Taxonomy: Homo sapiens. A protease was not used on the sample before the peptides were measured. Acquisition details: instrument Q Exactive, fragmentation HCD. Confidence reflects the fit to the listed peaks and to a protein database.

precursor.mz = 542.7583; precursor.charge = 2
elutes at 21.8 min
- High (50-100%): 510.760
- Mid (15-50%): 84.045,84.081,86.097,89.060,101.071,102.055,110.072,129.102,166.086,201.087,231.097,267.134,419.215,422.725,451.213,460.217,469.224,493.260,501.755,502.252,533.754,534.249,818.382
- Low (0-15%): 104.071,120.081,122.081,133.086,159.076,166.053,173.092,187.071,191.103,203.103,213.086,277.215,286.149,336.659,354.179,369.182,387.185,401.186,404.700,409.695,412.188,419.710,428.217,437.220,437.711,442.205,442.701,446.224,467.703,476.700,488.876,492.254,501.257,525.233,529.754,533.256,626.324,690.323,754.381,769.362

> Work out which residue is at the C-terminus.
Phenylalanine, written F.

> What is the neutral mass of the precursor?
1083.502 Da = 2 × (m/z − 1.00728).

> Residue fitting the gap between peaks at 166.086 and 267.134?
The gap is 101.048, which matches threonine (T), residue mass 101.048.

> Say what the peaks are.
- 166.09: y1+ +F
- 267.13: y2+ +T
- 286.15: b2+ +RE
- 690.32: b5+ +KM[Oxidation]E
- 818.38: b6+ +Q
- 409.70: b6++
- 460.22: b7++ +T
- 626.32: b5-CH4SO+
- 336.66: b5-H2O++
- 754.38: b6-CH4SO+
- 401.19: b6-NH3++
- 451.21: b7-H2O++
- 510.76: prec-CH4SO++
- 533.75: prec-H2O++
- 534.25: prec-NH3++
- 84.05: immonium E-H2O
- 84.08: immonium K-NH3
- 101.07: immonium Q
- 102.06: immonium E
- 120.08: immonium F

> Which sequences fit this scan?
REKM[Oxidation]EQTF
Conf.: high, 98%
Not ruled out: none found

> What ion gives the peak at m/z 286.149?
For m/z 286.149, the assignment is b2+: the first 2 residues (RE), charge 1+.

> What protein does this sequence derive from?
Rho guanine nucleotide exchange factor TIAM2 (TIAM2, Q8IVF5), residues 1048 to 1055.